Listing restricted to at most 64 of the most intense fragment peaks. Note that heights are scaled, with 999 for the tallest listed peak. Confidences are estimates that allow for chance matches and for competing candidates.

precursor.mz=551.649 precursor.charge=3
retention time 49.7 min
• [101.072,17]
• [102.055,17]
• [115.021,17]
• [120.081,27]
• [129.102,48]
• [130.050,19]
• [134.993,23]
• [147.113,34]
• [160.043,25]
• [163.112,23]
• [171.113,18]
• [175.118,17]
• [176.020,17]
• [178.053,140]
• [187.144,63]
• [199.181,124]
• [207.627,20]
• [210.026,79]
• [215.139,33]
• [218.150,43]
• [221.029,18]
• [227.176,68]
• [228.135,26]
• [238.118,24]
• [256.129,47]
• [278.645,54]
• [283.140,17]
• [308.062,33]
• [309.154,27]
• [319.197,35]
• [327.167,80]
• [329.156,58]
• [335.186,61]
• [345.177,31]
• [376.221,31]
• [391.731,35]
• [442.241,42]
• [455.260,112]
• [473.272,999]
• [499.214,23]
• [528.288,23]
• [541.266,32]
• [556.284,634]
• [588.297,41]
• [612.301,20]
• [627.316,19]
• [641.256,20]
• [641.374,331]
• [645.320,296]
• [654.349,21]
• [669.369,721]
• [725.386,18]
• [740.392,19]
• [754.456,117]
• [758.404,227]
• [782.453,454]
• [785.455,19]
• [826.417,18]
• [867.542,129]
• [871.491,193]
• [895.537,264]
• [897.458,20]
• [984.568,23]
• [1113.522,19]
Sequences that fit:
1) RGDINILLLGDPGTAK, 99%
PTMs: none
Calculated mass: 1651.9257 Da
Matched intensity: 86%
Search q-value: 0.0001
Residues whose order the peaks leave open: R1-D3
Matched peaks: 147.113: y1 | 218.150: y2 | 319.197: y3 | 376.221: y4 | 473.272: y5 | 588.297: y6 | 645.320: y7 | 758.404: y8 | 871.491: y9 | 984.568: y10 | 329.156: b3 | 442.241: b4 | 556.284: b5 | 278.645: b5(2+) | 669.369: b6 | 335.186: b6(2+) | 782.453: b7 | 391.731: b7(2+) | 895.537: b8 | 129.102: y1-18 | 455.260: y5-18 | 228.135: y5-18(2+) | 627.316: y7-18 | 740.392: y8-18 | 528.288: a5 | 641.374: a6 | 754.456: a7 | 867.542: a8 | 171.113: internal-LG | 199.181: internal-IL-28 | 227.176: internal-IL | 238.118: internal-PGT-18 | 256.129: internal-PGT | 327.167: internal-PGTA

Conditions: Enzyme used for proteolysis: trypsin. For these measurements the instrument was Q Exactive and fragmentation was done by HCD.